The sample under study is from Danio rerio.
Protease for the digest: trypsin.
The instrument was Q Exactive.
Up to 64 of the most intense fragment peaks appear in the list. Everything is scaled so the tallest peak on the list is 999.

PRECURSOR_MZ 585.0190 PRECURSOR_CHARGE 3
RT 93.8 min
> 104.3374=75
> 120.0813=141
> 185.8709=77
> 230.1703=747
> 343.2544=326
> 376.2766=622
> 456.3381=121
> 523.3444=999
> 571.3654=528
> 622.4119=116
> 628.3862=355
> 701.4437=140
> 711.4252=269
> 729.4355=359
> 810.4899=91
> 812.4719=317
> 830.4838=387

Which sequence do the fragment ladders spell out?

The neutral mass is 1752.035 Da for the 3+ precursor at m/z 585.0190.

Series: y; read from: C-terminus; start: water plus a proton (19.018):
y1 376.2766: +357.2588 = K(+229.16)
y2 523.3444: +147.0678 = F
y3 622.4119: +99.0675 = V
y5 810.4899: +188.0780 = maybe G + M, or S + T; order not shown
Going from the last y ion to the whole peptide (MH+): 942.55 = an unassigned stretch

b ladder (N-terminus first), start = proton (1.007):
b1 343.2544: +342.2471 = L/I with the terminal +229.16
b2 456.3381: +113.0837 = L/I
b3 571.3654: +115.0273 = D
b4 628.3862: +57.0208 = G
b5 729.4355: +101.0493 = T
b6 830.4838: +101.0483 = T

From b 830.4838, y 810.4899 and the neutral mass: 113.08 = L/I

The steps fix [+229.1629]-LLDGTTL[gap 188.0780]VFK[+229.1629], where a mass stands for residues that they leave open. Leu and Ile weigh the same, so both are written L.

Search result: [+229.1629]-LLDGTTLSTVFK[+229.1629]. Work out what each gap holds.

188.0780 Da is ST, whose residues add up to 188.080.
Its calculated mass is 1752.044 Da, and the precursor gives 1752.035.

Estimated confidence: almost certain, 99%
Marked peaks: immonium F = 120.0813; whole tag = 230.1703; b1 = 343.2544; y1 = 376.2766; b2 = 456.3381; y2 = 523.3444; b3 = 571.3654; y3 = 622.4119; b4 = 628.3862; a5 = 701.4437; b5-H2O = 711.4252; b5 = 729.4355; y5 = 810.4899; b6-H2O = 812.4719; b6 = 830.4838